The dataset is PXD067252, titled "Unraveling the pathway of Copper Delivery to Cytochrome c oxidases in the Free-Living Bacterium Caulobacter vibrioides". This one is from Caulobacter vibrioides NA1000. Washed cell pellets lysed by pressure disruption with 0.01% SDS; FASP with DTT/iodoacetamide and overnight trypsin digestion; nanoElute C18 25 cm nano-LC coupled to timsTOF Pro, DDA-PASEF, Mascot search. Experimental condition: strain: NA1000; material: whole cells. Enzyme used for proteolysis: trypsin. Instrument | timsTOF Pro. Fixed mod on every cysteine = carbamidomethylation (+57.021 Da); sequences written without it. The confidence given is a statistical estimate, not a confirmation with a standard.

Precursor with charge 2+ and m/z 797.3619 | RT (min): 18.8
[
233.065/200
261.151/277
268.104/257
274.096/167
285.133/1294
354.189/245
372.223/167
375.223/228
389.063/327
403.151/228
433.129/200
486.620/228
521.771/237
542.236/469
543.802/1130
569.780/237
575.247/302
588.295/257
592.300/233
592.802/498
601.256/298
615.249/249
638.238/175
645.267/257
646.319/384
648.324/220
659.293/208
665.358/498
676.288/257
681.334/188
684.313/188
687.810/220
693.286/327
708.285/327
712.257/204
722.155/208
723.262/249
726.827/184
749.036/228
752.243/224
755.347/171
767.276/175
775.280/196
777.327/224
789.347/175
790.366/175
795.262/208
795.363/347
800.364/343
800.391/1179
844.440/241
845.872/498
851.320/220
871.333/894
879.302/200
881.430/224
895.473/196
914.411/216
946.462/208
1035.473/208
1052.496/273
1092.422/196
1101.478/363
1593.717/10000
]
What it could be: none found
Neutral mass: 1592.709 Da